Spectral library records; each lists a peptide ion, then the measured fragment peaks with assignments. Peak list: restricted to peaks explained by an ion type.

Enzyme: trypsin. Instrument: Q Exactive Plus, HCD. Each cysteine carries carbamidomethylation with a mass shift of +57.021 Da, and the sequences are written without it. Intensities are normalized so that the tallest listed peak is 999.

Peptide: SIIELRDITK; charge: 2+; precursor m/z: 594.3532
84.044	90	E-H2O immonium
84.081	203	K-NH3 immonium
86.096	999	L/I immonium
102.055	97	E immonium
129.101	355	y1-H2O
130.085	178	y1-NH3
147.112	301	y1
173.127	617	a2
183.112	32	b2-H2O
187.143	62	int. IT-CO
197.127	32	int. IT-H2O
201.122	264	b2
215.137	67	int. IT
230.148	32	y2-H2O
243.132	58	int. IE
248.158	97	y2
314.205	34	b3
361.242	41	y3
494.292	133	y8²⁺
632.370	41	y5
745.453	113	y6
827.457	117	b7
874.492	192	y7
912.550	35	a8
940.539	58	b8
987.578	247	y8
1041.589	45	b9
How sure: 99%